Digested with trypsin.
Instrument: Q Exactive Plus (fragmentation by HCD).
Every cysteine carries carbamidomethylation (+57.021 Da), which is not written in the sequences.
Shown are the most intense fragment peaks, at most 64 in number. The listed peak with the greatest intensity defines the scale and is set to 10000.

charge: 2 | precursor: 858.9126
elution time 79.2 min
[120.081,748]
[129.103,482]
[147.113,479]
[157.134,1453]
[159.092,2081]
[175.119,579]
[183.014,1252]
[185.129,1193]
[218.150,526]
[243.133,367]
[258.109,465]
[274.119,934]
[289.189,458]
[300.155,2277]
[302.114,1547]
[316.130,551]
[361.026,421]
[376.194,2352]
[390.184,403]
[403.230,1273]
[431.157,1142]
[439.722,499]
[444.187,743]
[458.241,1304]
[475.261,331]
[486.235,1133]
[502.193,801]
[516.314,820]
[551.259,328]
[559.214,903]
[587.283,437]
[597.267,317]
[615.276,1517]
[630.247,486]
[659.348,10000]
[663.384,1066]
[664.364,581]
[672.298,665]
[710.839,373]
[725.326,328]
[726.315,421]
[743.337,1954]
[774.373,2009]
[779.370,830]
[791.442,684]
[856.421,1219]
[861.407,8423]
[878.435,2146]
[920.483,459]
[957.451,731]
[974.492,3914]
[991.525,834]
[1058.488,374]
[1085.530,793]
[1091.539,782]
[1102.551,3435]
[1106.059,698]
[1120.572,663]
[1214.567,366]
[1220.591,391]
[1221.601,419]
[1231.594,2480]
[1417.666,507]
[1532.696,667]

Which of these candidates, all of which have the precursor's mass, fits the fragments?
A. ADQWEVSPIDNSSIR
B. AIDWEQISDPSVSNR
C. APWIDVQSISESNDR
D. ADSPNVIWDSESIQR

B; AIDWEQISDPSVSNR. The b and y ion matches total 2 for A, 18 for B, 1 for C and 1 for D.

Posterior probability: 0.99
What each peak is:
m/z 157.134: a2
m/z 159.092: imm W
m/z 175.119: y1
m/z 185.129: b2
m/z 258.109: int EQ
m/z 274.119: int DW-28
m/z 300.155: b3
m/z 302.114: int DW
m/z 316.130: int WE
m/z 376.194: y3
m/z 431.157: int DWE
m/z 444.187: int WEQ
m/z 458.241: y4-17
m/z 475.261: y4
m/z 486.235: b4
m/z 559.214: int DWEQ
m/z 587.283: a5
m/z 597.267: b5-18
m/z 615.276: b5
m/z 659.348: y6
m/z 725.326: b6-18
m/z 726.315: b6-17
m/z 743.337: b6
m/z 774.373: y7
m/z 856.421: b7
m/z 861.407: y8
m/z 974.492: y9
m/z 1058.488: b9
m/z 1085.530: y10-17
m/z 1102.551: y10
m/z 1214.567: y11-17
m/z 1231.594: y11
m/z 1417.666: y12
m/z 1532.696: y13